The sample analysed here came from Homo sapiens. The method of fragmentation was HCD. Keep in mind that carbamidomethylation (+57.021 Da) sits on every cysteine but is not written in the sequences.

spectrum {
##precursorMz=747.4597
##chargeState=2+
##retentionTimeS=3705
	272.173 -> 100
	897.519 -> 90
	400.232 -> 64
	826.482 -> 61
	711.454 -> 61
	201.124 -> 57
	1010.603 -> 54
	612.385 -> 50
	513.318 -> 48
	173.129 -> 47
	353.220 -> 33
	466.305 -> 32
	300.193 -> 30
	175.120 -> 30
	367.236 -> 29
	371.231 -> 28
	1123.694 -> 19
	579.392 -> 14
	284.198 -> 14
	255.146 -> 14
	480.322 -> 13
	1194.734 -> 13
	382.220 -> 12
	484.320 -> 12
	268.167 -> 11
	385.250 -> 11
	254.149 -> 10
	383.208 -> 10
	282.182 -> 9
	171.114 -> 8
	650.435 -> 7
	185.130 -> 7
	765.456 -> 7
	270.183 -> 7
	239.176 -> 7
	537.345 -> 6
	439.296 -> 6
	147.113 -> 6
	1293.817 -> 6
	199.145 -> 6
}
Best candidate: TVVALLADVVLQPR
ID confidence: almost certain, 99%
Runners-up: nothing close
Molecular formula: C68H120N18O19
Theoretical neutral mass: 1492.8977 Da
Precursor mass error: +4.8 ppm
Matched intensity: 89%
Bond coverage: 12 of 13
Protein match: Mitochondrial-processing peptidase subunit alpha (PMPCA, Q10713)
Protein's organism: Homo sapiens
Neutral mass: 1492.905 Da
Peaks accounted for: y2 (272.173), y8 (897.519), y3 (400.232), y7 (826.482), y6 (711.454), b2 (201.124), y9 (1010.603), y5 (612.385), y4 (513.318), a2 (173.129), b4-H2O (353.220), b5-H2O (466.305), b3 (300.193), y1 (175.120), b4 (371.231), y10 (1123.694), b6-H2O (579.392), int. VAL (284.198), y2-NH3 (255.146), y11 (1194.734), y3-H2O (382.220), b5 (484.320), y3-NH3 (383.208), b3-H2O (282.182), int. VA (171.114), int. AL (185.130), b8-H2O (765.456), int. VVA (270.183), int. VV (199.145)